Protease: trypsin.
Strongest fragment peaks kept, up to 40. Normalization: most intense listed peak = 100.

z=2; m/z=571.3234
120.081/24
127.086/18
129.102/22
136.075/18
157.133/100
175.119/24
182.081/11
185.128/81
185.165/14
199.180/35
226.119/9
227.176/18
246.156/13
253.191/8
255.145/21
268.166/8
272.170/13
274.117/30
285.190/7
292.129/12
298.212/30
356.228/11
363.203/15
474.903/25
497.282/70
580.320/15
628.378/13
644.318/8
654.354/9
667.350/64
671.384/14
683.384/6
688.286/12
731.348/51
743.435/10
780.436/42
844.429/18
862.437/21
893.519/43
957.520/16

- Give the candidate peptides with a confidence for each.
  AILLSM(+15.99)PQPR
How sure: 99%

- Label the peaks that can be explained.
  a2 = 157.133; y1 = 175.119; b2 = 185.128; internal IL-CO = 199.180; internal PQ = 226.119; internal IL = 227.176; y2-NH3 = 255.145; y2 = 272.170; b3 = 298.212; y4 = 497.282; y5-CH4SO = 580.320; y5 = 644.318; y6-CH4SO = 667.350; y6 = 731.348; y7-CH4SO = 780.436; y7 = 844.429; y8-CH4SO = 893.519; y8 = 957.520

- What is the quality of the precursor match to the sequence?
  Against the calculated m/z of 571.3235, the error is -0.2 ppm.

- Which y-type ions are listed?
  y1, y2, y4, y5, y6, y7 and y8.